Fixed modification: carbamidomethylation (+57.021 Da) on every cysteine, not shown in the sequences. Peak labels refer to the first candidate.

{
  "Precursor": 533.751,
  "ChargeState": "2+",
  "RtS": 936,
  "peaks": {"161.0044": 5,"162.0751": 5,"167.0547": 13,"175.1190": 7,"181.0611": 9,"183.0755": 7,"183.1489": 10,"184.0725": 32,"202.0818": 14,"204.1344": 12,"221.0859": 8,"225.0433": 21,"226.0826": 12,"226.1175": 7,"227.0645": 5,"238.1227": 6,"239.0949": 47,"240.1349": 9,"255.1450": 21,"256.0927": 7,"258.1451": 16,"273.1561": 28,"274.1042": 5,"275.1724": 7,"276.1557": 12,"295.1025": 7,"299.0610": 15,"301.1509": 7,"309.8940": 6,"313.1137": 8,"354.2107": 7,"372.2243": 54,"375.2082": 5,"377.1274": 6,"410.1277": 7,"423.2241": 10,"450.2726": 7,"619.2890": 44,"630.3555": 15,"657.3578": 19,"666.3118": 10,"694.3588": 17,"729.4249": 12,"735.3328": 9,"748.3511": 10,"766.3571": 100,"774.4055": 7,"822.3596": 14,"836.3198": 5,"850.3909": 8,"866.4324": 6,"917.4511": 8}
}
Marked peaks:
  204.1344 y2
  275.1724 y3
  372.2243 y4
  619.2890 y6
  766.3571 y7
  202.0818 b3
  301.1509 b4
  258.1451 y3-NH3
  748.3511 y7-H2O
  184.0725 b3-H2O
  273.1561 a4
  226.1175 internal-PAG
Leading candidate: GSGVFSCPAGK
Conf.: very high
PTMs: only the fixed ones; Molecular formula: C45H71N13O15S; Calculated monoisotopic mass: 1065.4913 Da; Bonds covered: 6 of 10; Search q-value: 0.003; Neutral mass: 1065.487 Da; Stretches of unproven order: G1-G3, S6-C7, G10-K11

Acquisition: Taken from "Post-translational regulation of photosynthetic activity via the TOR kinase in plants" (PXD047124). The sample was sourced from Nicotiana benthamiana. Conditions of this sample: material: leaf; treatment: biotin labelling; extract: streptavidin enrichment of biotinylated proteins. The protease used was trypsin. The measurements used Q Exactive as the mass spectrometer and HCD for fragmentation.